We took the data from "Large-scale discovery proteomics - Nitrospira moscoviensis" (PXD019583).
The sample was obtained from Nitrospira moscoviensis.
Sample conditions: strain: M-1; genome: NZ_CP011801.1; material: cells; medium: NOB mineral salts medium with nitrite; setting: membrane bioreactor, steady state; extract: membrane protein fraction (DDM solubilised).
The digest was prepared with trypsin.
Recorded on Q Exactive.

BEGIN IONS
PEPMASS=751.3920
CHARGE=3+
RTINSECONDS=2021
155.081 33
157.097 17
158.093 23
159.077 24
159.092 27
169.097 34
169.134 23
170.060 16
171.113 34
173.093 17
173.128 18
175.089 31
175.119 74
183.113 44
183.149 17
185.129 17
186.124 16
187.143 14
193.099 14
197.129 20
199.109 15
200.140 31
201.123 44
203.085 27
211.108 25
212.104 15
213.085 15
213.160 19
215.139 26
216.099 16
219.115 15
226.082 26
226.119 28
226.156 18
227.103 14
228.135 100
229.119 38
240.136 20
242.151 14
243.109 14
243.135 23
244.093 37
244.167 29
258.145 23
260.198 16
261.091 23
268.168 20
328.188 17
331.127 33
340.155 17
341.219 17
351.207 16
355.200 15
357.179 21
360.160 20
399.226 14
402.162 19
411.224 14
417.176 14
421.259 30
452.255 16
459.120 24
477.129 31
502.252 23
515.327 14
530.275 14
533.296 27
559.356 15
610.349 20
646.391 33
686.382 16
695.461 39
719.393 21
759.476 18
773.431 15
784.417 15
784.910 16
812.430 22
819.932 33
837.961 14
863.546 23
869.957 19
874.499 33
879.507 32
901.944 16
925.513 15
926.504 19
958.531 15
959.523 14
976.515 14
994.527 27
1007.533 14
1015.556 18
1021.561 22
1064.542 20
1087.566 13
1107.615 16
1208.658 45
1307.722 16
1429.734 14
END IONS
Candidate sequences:
1. ASQDLVAMEVTLDGRTITGFK - very likely
Modified residues: none
Monoisotopic mass: 2251.1518 Da
Precursor error: +1.0 ppm
Cleavages seen: 11 of 20
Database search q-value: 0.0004
Protein match: Uncharacterized protein (NITMOv2_4476, A0A0K2GIT2)
Residues: 146-166
Observed mass: 2251.154 Da
Order not shown by the fragments: A1-S2, Q3-D4, L5-V6, M8-E9, G14-I17, G19-K21
Peaks accounted for:
ion	m/z
y3	351.207
y4	452.255
y8	879.507
y9	994.527
y10	1107.615
y11	1208.658
y12	1307.722
y14++	784.417
y15++	819.932
b2	159.077
b4	402.162
y9-H2O	976.515